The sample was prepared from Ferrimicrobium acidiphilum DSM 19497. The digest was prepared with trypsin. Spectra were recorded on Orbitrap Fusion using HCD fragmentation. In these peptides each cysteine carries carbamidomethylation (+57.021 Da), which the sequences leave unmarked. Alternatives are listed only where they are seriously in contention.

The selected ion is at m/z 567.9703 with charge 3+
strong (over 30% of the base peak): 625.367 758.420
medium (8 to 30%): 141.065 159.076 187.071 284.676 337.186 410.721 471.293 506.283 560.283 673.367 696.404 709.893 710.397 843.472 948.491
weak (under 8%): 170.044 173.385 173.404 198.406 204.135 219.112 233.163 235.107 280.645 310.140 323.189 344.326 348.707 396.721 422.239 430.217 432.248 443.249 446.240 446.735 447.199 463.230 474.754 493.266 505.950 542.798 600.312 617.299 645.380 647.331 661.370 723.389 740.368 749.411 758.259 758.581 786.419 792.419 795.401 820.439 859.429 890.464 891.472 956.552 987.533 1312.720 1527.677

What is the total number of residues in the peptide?
It contains 17 residues.

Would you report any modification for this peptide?
No, none to report.

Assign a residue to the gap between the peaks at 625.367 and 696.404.
Between the peaks lies a gap of 71.037, matching alanine (A), for which the residue mass is 71.037.

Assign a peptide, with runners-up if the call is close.
GEPPDHLLFAGPPGLGK
Probability: 99%

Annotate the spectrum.
159.076 is a2 | 187.071 is b2 | 204.135 is y2 | 219.112 is int FA | 284.676 is y6 2+ | 310.140 is int PPD | 348.707 is y8 2+ | 422.239 is y9 2+ | 430.217 is b8 2+ | 447.199 is int PPDH | 463.230 is int PDHL | 471.293 is y5 | 505.950 is y15 3+ | 560.283 is int PPDHL | 625.367 is y7 | 661.370 is y13 2+ | 673.367 is int PPDHLL | 696.404 is y8 | 709.893 is y14 2+ | 710.397 is y14 2+ M+1 | 749.411 is y15-H2O 2+ | 758.420 is y15 2+ | 843.472 is y9 | 859.429 is b8 | 956.552 is y10